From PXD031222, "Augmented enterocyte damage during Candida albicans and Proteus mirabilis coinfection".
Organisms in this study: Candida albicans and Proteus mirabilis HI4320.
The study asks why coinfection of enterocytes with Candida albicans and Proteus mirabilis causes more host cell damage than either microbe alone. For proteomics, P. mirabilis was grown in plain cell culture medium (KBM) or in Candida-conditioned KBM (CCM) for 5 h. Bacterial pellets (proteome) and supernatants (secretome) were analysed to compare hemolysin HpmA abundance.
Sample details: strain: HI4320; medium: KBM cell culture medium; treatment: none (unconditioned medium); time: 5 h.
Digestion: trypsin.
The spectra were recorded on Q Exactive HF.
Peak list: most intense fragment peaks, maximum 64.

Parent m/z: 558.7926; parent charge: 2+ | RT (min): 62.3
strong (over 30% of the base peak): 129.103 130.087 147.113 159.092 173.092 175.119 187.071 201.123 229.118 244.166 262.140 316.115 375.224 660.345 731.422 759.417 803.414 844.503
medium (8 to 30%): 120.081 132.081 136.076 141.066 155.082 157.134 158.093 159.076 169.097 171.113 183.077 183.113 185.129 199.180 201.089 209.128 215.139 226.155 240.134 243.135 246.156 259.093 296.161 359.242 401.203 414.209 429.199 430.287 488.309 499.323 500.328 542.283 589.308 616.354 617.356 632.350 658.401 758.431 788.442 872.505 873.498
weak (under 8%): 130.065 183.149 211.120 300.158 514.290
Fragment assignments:
m/z 147.113: y1 +K
m/z 262.140: y2 +D
m/z 375.224: y3 +L
m/z 488.309: y4 +I
m/z 617.356: y5 +E
m/z 803.414: y7 +GE
m/z 201.089: b2 +EA
m/z 129.103: y1-H2O
m/z 130.087: y1-NH3
m/z 183.077: b2-H2O
m/z 296.161: b3-H2O
m/z 173.092: a2
m/z 300.158: internal LGE
m/z 316.115: internal GEE
m/z 429.199: internal LGEE
Best match: EALGEEILDK - confident
Modifications: none
Theoretical neutral mass: 1115.5710 Da
Intensity explained: 33%
Bond coverage: 7 of 9
Protein: Phosphoenolpyruvate carboxylase (ppc, B4F183)
Residues: 25-34
Observed mass: 1115.571 Da
Order not fixed by the main ion series: E1-A2, G4-E5